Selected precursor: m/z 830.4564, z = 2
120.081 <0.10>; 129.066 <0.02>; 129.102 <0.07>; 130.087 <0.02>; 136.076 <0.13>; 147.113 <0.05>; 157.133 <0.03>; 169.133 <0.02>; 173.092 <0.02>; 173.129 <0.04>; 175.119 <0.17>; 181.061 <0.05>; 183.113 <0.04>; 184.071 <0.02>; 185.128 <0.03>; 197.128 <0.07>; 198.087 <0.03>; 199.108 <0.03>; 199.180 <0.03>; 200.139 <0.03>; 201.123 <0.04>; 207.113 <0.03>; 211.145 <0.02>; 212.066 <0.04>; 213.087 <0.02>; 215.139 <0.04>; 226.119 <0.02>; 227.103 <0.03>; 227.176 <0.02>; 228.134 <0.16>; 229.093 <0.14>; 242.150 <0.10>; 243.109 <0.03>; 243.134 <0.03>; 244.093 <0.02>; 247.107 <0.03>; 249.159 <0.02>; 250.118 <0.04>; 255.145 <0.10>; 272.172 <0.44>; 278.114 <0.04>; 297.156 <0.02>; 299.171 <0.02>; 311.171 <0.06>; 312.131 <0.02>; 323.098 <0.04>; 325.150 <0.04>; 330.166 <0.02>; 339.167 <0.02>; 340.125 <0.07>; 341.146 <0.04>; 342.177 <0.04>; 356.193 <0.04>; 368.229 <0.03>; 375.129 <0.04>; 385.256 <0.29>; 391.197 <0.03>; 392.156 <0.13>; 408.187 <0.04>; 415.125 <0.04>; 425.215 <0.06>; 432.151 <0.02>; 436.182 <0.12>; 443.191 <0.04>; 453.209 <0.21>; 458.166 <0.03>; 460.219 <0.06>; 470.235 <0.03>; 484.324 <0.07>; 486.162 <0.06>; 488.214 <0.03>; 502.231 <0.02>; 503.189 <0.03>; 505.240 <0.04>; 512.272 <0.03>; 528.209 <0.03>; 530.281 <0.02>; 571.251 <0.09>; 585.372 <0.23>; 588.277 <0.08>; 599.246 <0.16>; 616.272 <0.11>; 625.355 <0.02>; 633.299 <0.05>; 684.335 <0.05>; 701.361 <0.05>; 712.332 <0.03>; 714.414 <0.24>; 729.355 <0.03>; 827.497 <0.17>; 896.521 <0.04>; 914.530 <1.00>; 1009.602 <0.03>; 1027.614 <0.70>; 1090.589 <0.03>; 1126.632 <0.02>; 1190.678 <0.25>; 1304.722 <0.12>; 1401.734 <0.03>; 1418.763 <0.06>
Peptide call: GALNNYISLETVLPR
Match probability: 0.99
Chemical formula: C74H122N20O23 | Calculated monoisotopic mass: 1658.8992 Da | Backbone bonds with an ion: 13 of 14 | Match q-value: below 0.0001 | Protein match: Exported protein (VSAL_I0882, B6EHY8) | Protein positions: 208-222 | Protein's organism: Aliivibrio salmonicida | Observed mass: 1658.898 Da | Order taken from the database: G1-A2
Fragment assignments: 129.066 is b2; 136.076 is immonium Y; 157.133 is internal AL-28; 173.129 is internal IS-28; 175.119 is y1; 183.113 is internal IS-18; 185.128 is internal AL; 200.139 is internal LN-28; 201.123 is internal IS; 211.145 is internal LP; 215.139 is internal LE-28; 228.134 is internal LN; 229.093 is internal NN; 242.150 is b3; 243.134 is internal LE; 250.118 is internal NY-28; 255.145 is y2-17; 272.172 is y2; 278.114 is internal NY; 299.171 is internal ALN; 330.166 is internal SLE; 339.167 is b4-17; 342.177 is internal LNN; 356.193 is b4; 368.229 is y3-17; 385.256 is y3; 391.197 is internal NYI; 392.156 is internal NNY; 453.209 is b5-17; 470.235 is b5; 484.324 is y4; 505.240 is internal LNNY; 585.372 is y5; 616.272 is b6-17; 633.299 is b6; 714.414 is y6; 729.355 is b7-17; 827.497 is y7; 896.521 is y8-18; 914.530 is y8; 1009.602 is y9-18; 1027.614 is y9; 1190.678 is y10; 1304.722 is y11; 1401.734 is y12-17; 1418.763 is y12

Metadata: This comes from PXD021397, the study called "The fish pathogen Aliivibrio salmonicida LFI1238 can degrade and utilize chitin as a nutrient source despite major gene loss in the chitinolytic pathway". The sample is from Aliivibrio salmonicida LFI1238. Sample conditions: strain: LFI1238; medium: minimal medium with 1% beta-chitin as sole carbon source; time: mid-exponential phase. The protein sample was treated with trypsin for digestion. Setup: Q Exactive, HCD.